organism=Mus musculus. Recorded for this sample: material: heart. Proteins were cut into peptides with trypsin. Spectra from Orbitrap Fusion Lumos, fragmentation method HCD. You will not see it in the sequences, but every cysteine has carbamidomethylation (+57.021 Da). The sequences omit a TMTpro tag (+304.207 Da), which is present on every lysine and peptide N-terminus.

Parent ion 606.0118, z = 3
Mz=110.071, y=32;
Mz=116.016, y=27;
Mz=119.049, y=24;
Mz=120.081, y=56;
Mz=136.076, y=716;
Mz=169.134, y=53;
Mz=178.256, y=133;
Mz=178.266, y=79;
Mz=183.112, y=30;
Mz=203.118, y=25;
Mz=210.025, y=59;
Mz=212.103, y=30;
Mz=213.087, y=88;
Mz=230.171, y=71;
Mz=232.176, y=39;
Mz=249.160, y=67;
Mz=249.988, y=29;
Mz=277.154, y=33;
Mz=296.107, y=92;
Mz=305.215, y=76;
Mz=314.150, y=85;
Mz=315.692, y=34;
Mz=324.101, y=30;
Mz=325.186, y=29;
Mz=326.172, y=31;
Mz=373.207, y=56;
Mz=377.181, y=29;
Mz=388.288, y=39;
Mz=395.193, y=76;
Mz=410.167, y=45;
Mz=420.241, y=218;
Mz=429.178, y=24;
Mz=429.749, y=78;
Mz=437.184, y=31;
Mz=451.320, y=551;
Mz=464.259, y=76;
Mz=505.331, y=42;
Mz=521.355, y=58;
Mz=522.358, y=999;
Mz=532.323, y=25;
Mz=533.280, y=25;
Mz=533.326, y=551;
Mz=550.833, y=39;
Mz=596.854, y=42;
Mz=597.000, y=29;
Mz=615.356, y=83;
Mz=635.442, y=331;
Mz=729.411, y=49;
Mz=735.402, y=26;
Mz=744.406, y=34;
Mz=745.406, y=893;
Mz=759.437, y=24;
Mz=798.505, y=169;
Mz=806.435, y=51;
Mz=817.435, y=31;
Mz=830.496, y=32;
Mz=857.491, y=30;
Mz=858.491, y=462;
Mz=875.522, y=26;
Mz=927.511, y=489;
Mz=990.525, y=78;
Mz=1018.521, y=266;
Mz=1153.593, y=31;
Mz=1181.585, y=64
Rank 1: DLPDLCYLAK
ID confidence: secure
Calculated monoisotopic mass: 1815.0098 Da
Explained intensity: 72%
Cleavages seen: 8 of 9
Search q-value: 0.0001
Protein match: Titin (Ttn, A2ASS6)
Organism: Mus musculus
Measured neutral mass: 1815.014 Da
Peaks accounted for: 136.08 = imm Y | 213.09 = int. PD | 249.16 = int. YL-CO | 277.15 = int. YL | 296.11 = int. CY-CO | 305.22 = whole tag | 324.10 = int. CY | 326.17 = int. LPD | 420.24 = b1 | 437.18 = int. LCY | 451.32 = y1 | 505.33 = a2 | 522.36 = y2 | 533.33 = b2 | 635.44 = y3 | 745.41 = b4 | 798.51 = y4 | 830.50 = a5 | 858.49 = b5 | 990.53 = a6 | 1018.52 = b6 | 1153.59 = a7 | 1181.59 = b7